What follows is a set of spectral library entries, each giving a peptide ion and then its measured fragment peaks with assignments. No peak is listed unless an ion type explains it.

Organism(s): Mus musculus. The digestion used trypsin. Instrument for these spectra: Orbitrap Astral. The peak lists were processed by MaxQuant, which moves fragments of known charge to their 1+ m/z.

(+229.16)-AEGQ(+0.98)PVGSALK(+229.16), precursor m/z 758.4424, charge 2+
(230.170,1.00) [whole tag];
(273.212,0.14) [a1];
(301.207,0.21) [b1];
(376.275,0.41) [y1];
(402.255,0.09) [a2];
(430.249,0.09) [b2];
(487.270,0.08) [b3];
(489.359,0.08) [y2];
(588.318,0.17) [a4];
(616.313,0.19) [b4];
(647.428,0.05) [y4];
(704.447,0.09) [y5];
(713.368,0.04) [b5];
(784.438,0.03) [a6];
(812.436,0.03) [b6];
(900.570,0.15) [y7];
(956.484,0.04) [b8];
(1009.517,0.03) [b9-H2O];
(1027.524,0.06) [b9];
(1086.636,0.04) [y9]
P(correct): 0.99